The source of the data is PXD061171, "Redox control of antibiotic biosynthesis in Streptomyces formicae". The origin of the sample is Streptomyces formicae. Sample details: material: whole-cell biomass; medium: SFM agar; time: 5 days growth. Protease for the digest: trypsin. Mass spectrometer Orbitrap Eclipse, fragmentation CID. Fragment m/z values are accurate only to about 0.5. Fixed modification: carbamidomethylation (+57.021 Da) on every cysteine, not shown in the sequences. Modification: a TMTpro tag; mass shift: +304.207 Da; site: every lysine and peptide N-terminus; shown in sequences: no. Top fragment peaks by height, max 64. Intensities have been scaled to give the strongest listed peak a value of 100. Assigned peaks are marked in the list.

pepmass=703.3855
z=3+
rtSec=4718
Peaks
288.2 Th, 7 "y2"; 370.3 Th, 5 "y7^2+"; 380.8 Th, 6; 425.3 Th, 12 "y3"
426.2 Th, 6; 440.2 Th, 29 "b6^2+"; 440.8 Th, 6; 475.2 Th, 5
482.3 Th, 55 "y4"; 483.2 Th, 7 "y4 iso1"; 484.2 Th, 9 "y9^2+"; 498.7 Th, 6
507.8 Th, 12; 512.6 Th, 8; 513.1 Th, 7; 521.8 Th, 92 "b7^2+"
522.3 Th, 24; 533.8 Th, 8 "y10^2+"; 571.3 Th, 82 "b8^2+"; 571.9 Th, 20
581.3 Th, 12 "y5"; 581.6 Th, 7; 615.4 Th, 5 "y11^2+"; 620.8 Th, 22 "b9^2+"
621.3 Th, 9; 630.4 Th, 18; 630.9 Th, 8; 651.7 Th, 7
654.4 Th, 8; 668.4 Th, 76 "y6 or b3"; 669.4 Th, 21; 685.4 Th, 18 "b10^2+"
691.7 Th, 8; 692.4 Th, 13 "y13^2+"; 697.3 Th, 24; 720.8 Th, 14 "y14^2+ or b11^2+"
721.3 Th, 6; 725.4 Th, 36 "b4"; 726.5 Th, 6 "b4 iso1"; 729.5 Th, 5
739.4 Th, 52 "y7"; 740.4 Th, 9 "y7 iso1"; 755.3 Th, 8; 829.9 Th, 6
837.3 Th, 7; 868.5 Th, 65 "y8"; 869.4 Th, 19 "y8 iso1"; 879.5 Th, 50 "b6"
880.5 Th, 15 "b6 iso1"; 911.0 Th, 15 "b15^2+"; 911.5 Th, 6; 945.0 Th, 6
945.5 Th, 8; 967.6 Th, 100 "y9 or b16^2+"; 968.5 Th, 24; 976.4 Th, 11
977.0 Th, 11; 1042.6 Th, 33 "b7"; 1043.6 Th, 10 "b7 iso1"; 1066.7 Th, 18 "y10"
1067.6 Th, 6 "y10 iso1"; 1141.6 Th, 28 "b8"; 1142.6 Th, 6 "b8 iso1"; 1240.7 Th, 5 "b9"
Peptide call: SYLGPGYVVEASVGHIR - 0.99
Molecular formula: C90[13C]7H151N23[15N]2O27
Monoisotopic mass: 2107.1387 Da
Precursor mass error: -1.9 ppm
Intensity explained: 75%
Backbone bonds with an ion: 10 of 16
Protein's organism: Streptomyces formicae
Precursor neutral mass: 2107.135 Da